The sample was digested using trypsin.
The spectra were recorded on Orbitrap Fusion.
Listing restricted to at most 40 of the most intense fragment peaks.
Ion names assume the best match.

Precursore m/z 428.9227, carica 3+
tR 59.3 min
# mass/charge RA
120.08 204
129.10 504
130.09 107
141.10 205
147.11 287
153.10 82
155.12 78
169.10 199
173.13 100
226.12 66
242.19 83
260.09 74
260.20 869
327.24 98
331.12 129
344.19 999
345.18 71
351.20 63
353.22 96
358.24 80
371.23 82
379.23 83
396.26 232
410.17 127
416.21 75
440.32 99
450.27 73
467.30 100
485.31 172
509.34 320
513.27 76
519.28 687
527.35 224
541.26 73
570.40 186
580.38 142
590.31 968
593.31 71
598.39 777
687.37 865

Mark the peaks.
147.11 -> y1 +K, 260.20 -> y2 +L, 519.28 -> y5 +GSD, 590.31 -> y6 +A, 687.37 -> y7 +P, 344.19 -> y7^2, 327.24 -> b3 +KVV, 440.32 -> b4 +I, 527.35 -> b5 +S, 598.39 -> b6 +A, 129.10 -> y1-H2O, 130.09 -> y1-NH3, 242.19 -> y2-H2O, 155.12 -> b3-H2O^2, 509.34 -> b5-H2O, 580.38 -> b6-H2O, 570.40 -> a6, 141.10 -> internal AP-CO, 169.10 -> internal AP, 226.12 -> internal PAG, 260.09 -> internal GSD, 331.12 -> internal AGSD, 371.23 -> internal VISA, 541.26 -> internal PAGSDL

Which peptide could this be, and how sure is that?
KVVISAPAGSDLK
P(correct): 99%

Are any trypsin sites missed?
1, on the C-terminal side of K1.